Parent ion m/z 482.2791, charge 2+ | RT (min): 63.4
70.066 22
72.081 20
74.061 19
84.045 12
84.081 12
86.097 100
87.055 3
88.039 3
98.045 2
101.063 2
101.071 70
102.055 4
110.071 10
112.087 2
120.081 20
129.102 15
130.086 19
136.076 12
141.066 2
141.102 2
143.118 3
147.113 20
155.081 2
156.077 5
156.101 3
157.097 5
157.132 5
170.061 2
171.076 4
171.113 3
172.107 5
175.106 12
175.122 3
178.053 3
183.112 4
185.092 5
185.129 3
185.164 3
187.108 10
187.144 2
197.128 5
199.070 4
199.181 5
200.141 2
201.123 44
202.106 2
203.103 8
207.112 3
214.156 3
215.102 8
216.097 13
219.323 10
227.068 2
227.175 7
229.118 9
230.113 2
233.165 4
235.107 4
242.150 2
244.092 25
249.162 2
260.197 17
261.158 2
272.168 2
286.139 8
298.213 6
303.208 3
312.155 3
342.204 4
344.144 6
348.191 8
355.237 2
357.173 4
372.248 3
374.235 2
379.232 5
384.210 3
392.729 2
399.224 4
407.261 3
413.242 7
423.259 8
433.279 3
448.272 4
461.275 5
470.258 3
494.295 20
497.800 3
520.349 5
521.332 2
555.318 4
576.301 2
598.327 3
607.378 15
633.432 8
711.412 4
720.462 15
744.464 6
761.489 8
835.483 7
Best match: [Carbamidomethyl]-ADLIAYLK
ID confidence: fairly confident
Lower-ranked matches: n/a
Modified residues: carbamidomethylation on the N-terminus
Precursor error: -0.0 ppm
Bonds covered: 7 of 7
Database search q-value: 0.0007
Source protein: Cytochrome c (CYCS, P99999)
Species: Homo sapiens
Ions assigned:
84.081	K-NH3 immonium
86.097	L/I immonium
88.039	D immonium
101.071	a1
129.102	y1-H2O
130.086	y1-NH3
136.076	Y immonium
147.113	y1
157.132	int. IA-CO
185.129	int. IA
199.181	int. LI-CO
201.123	int. DL-CO
207.112	int. AY-CO
216.097	a2
227.175	int. LI
229.118	int. DL
235.107	int. AY
244.092	b2
260.197	y2
298.213	int. LIA
348.191	int. IAY
357.173	b3
423.259	y3
461.275	int. LIAY
470.258	b4
494.295	y4
607.378	y5
720.462	y6
835.483	y7

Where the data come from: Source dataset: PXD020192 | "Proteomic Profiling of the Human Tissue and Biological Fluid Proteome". The sample is from Homo sapiens. Experimental condition: material: medulla oblongata; clinical group: normal. Cleaved with trypsin. The peptide ions were fragmented by HCD; the mass spectrometer was Q Exactive HF.